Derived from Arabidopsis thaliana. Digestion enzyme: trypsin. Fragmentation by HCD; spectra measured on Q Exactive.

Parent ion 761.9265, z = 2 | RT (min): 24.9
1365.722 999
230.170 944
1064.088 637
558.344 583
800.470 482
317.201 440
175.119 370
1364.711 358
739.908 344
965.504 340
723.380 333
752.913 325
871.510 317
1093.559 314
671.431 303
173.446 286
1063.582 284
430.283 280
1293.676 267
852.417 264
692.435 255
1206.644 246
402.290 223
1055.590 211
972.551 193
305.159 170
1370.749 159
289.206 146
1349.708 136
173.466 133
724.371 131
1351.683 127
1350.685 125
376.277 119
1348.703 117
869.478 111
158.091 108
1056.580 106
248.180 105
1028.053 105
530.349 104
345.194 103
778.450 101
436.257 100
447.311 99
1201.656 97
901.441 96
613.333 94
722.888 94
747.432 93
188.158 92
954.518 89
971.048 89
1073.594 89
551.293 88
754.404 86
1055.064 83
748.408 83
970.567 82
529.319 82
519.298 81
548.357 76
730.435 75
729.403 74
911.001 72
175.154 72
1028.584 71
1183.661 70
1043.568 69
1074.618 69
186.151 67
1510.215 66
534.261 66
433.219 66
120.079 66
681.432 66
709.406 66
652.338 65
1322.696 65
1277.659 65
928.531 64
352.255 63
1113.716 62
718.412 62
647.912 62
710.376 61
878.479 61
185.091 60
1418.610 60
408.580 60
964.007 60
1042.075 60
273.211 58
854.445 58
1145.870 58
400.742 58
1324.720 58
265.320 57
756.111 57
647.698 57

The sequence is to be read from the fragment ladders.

The precursor has m/z 761.9265 and charge 2+, which gives a neutral mass of 1521.838 Da.

y series (read from the C-terminus; start 19.018, water plus a proton):
y1 175.119: +156.101 = R
y? 551.293: +376.174 = residues left unassigned
y? 652.338: +101.045 = T
y? 723.380: +71.042 = A
y? 852.417: +129.037 = E
y? 965.504: +113.087 = L/I
y? 1093.559: +128.055 = Q
y? 1206.644: +113.085 = L/I
MH+ minus the last y ion: 316.20 = S with the terminal +229.16

b series, read from the N-terminus, starting from a proton (1.007):
b1 317.201: +316.194 = S with the terminal +229.16
b2 430.283: +113.082 = L/I
b3 558.344: +128.061 = Q
b4 671.431: +113.087 = L/I
b5 800.470: +129.039 = E
b6 871.510: +71.040 = A
b7 972.551: +101.041 = T
b8 1073.594: +101.043 = T
b9 1201.656: +128.062 = Q
Remainder from the last b ion to MH+ minus water: 303.18 = tentatively F + R, order unknown

From b 1201.656, y 175.119 and the neutral mass: 147.08 = F

The spectrum matches (tmt)-SLQLEATTQFR, whose calculated mass is 1521.835 Da. These steps cannot tell L from I.

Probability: 99%
Peak annotations:
ion	m/z
imm(F)	120.079
y1-NH3	158.091
y1	175.119
tag ion	230.170
a1	289.206
y2-NH3	305.159
b1	317.201
a2	402.290
b2	430.283
y3-NH3	433.219
a3	530.349
y4-NH3	534.261
y4	551.293
b3	558.344
y5	652.338
b4	671.431
y6	723.380
prec-H2O²⁺	752.913
b5	800.470
y7	852.417
b6	871.510
y8	965.504
b7	972.551
b8-H2O	1055.590
b8-NH3	1056.580
b8	1073.594
y9	1093.559
b9-H2O	1183.661
b9	1201.656
y10	1206.644